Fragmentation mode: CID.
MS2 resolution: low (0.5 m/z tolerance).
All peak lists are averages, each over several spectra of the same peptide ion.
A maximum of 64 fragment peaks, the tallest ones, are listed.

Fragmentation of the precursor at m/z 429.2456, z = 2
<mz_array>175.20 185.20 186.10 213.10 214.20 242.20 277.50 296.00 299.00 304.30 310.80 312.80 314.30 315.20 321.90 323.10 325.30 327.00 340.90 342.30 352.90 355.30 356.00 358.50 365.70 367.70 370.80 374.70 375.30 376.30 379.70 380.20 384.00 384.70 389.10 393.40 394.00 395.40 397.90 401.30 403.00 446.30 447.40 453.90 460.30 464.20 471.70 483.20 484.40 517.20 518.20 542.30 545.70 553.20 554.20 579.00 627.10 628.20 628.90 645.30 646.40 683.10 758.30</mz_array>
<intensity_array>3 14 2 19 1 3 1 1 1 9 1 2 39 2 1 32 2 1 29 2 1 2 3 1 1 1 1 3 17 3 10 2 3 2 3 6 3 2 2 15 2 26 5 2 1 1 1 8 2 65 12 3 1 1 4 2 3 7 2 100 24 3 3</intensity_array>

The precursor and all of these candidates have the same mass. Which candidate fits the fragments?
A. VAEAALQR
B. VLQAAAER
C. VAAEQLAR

B.

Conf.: 0.99
Fragment matches:
y6: 645.30
y5: 517.20
y6-H2O^2: 314.30
b3-H2O or y6^2: 323.10
b3: 340.90
y4: 446.30
y6 M+1: 646.40
b2: 213.10
y3: 375.30
a2: 185.20
y5 M+1: 518.20
y7^2: 379.70
y2: 304.30
b5: 483.20
y6-NH3: 628.20
y4 M+1: 447.40
b6: 554.20
y1: 175.20
y7: 758.30
y3 M+1: 376.30
b5 M+1: 484.40